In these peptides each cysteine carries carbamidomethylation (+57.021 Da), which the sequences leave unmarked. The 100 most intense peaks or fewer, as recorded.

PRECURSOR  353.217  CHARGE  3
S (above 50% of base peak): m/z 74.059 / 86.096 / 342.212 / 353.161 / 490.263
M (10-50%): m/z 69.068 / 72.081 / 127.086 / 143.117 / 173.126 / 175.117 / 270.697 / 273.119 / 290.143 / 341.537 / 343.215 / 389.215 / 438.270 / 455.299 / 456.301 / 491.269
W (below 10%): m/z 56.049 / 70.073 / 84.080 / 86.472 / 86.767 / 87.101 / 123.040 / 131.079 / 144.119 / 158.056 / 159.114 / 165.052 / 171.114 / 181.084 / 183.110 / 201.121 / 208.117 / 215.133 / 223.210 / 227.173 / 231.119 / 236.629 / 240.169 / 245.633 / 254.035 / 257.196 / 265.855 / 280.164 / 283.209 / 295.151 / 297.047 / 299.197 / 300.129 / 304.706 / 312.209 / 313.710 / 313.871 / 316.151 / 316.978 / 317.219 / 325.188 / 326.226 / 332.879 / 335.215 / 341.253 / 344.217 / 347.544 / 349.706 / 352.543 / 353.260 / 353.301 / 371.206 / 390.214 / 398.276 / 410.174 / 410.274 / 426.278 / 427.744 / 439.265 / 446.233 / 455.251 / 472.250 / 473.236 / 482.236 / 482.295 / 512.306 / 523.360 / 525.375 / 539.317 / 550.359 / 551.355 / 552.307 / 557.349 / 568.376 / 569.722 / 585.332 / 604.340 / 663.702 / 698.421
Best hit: GLK[Carbamyl]IITVDR
Reliability: 80%
Next best: [Carbamyl]-GLKIITVDR - 5%
Same sequence; the site is what is uncertain.
From protein: Nucleoside diphosphate kinase (L484_001634, W9SL33)
Position in protein: 34-42
Labelled peaks for the leading candidate:
| m/z | ion |
|---|---|
| 72.081 | Imm-V |
| 74.059 | Imm-T |
| 86.096 | Imm-L/I |
| 143.117 | a2 |
| 144.119 | a2 isotope |
| 171.114 | b2 |
| 173.126 | TV-CO internal |
| 175.117 | y1 |
| 183.110 | TV-H2O internal |
| 201.121 | TV internal |
| 227.173 | II internal |
| 236.629 | y4-H2O(2+) |
| 245.633 | y4(2+) |
| 273.119 | y2-NH3 |
| 290.143 | y2 |
| 316.151 | TVD internal |
| 325.188 | b3-NH3 |
| 335.215 | b6(2+) |
| 342.212 | b3 |
| 343.215 | b3 isotope |
| 344.217 | b3 2nd isotope |
| 347.544 | p-NH3(3+) |
| 349.706 | y6-H2O(2+) |
| 371.206 | y3-H2O |
| 389.215 | y3 |
| 398.276 | LK[Carbamyl]I internal |
| 438.270 | b4-NH3 |
| 455.299 | b4 |
| 472.250 | y4-H2O |
| 473.236 | y4-NH3 |
| 490.263 | y4 |
| 491.269 | y4 isotope |
| 550.359 | b5-H2O |
| 551.355 | b5-NH3 |
| 568.376 | b5 |
| 585.332 | y5-H2O |
| 698.421 | y6-H2O |

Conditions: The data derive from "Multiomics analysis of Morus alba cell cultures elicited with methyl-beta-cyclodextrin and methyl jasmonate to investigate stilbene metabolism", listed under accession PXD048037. Organism(s): Morus alba. Sample details: material: suspension culture cells; extract: total protein, phenol extraction, tryptic digest. Proteolysis: trypsin. Instrument: 6550 iFunnel Q-TOF LC/MS (fragmentation by CID).